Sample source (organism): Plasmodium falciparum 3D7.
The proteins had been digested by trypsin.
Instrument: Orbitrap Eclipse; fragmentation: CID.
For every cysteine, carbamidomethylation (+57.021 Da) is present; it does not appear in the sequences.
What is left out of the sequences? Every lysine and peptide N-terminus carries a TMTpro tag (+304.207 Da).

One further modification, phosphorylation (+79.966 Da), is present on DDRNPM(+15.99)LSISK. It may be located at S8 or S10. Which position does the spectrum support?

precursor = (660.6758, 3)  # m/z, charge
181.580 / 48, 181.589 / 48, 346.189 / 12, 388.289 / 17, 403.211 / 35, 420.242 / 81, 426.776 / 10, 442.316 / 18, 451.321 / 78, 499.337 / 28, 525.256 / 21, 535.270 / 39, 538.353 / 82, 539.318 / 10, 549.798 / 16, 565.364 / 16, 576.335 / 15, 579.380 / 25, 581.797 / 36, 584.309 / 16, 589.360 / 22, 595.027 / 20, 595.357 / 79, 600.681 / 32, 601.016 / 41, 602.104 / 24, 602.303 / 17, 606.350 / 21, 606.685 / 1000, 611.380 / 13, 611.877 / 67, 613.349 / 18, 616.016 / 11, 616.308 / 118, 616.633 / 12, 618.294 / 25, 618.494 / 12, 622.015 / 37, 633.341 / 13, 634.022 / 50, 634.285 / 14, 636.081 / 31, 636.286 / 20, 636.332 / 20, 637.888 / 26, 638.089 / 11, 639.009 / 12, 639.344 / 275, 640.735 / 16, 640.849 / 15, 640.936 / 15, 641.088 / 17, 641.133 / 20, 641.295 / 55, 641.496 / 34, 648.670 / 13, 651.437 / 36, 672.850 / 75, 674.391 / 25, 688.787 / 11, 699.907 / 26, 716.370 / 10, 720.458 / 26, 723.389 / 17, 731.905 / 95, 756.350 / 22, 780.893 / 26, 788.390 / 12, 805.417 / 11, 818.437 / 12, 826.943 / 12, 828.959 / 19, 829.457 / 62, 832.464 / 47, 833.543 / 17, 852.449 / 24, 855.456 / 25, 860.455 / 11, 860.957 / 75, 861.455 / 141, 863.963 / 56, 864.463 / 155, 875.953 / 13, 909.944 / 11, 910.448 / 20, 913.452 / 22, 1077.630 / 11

The residue carrying it is S8: DDRNPM(+15.99)LS(+79.97)ISK. Fits S8, not S10: y2 at 538.353 and y3 at 651.437.

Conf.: 99%
Peak assignments:
451.321	y1
538.353	y2
651.437	y3
818.437	y4
780.893	y10²⁺
420.242	b1
535.270	b2
346.189	b3²⁺
805.417	b4
403.211	b4²⁺
525.256	b6²⁺
581.797	b7²⁺
720.458	y4-H3PO4
833.543	y5-H3PO4
1077.630	y7-H3PO4
539.318	y7-H3PO4²⁺
674.391	y9-H3PO4²⁺
731.905	y10-H3PO4²⁺
788.390	b4-NH3
616.308	b8-H3PO4²⁺
672.850	b9-H3PO4²⁺
716.370	b10-H3PO4²⁺
756.350	b10-H2O²⁺
639.344	parent-CH4SO³⁺